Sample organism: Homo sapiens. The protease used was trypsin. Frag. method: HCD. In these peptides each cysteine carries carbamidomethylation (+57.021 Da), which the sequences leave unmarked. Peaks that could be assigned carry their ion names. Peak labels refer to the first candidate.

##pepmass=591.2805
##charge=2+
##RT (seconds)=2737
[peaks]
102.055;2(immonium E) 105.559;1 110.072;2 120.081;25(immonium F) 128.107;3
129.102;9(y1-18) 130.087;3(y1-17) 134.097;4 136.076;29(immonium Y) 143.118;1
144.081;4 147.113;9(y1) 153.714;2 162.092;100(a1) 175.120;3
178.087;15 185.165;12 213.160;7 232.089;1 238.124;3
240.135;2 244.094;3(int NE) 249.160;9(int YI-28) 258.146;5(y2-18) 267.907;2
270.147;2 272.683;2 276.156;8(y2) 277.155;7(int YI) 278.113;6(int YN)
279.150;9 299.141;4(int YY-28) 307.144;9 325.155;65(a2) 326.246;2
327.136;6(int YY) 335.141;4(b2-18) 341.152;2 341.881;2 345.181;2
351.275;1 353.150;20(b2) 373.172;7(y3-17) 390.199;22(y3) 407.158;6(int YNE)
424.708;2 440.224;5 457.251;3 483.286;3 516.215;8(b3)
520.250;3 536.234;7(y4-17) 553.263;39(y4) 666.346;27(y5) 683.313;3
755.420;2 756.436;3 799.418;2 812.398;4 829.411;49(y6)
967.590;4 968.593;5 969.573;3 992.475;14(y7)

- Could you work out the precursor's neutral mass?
  A neutral mass of 1180.546 Da follows from (m/z − 1.00728) × 2.

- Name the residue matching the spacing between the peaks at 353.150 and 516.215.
  The residue matching the gap of 163.065 is tyrosine (Y), residue mass 163.063.

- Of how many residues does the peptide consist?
  Residues: 8.

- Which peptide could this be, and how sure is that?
  [Acetyl]-FYYIYNEK (near certain)

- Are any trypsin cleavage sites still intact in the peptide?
  No, none.

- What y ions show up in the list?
  y1, y2, y3, y4, y5, y6 and y7.

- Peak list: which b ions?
  b2 and b3.